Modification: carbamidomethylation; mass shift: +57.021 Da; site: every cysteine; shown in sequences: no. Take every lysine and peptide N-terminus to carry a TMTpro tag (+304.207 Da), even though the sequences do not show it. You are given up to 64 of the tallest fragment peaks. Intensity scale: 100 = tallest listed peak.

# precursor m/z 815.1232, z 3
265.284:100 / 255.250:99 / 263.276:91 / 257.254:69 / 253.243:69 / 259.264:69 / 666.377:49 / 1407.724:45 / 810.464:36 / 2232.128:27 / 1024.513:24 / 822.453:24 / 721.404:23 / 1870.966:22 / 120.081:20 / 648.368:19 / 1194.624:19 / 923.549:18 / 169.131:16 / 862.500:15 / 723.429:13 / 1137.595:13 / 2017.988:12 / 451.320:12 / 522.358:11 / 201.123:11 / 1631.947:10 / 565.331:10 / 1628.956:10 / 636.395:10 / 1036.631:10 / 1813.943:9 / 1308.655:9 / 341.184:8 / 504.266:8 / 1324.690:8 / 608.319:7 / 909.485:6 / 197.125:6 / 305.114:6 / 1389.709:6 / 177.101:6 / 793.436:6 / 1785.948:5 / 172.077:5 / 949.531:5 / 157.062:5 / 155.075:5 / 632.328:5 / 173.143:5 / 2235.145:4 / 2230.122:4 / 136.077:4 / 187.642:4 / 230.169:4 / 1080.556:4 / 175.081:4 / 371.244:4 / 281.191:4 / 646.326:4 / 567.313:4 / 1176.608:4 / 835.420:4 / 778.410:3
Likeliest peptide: STDLTSDLGNVLISSNAK
Estimated probability: 99%
Formula: C92[13C]14H181N23[15N]4O37; Monoisotopic mass: 2442.3463 Da; Protein match: Acyl-CoA-binding domain-containing protein 5 (Acbd5, A0A9J7GUK2); Location: 159-176; Species: Cricetulus griseus
Peak labels: 451.320 [y1+] | 522.358 [y2+] | 636.395 [y3+] | 723.429 [y4+] | 810.464 [y5+] | 923.549 [y6+] | 1036.631 [y7+] | 608.319 [b3+] | 721.404 [b4+] | 822.453 [b5+] | 909.485 [b6+] | 1024.513 [b7+] | 1137.595 [b8+] | 1194.624 [b9+] | 1308.655 [b10+] | 1407.724 [b11+] | 793.436 [y5-NH3+] | 1176.608 [b9-H2O+] | 1389.709 [b11-H2O+]

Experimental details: The biological material was derived from Cricetulus griseus. Digest: trypsin. Data were collected on timsTOF Pro.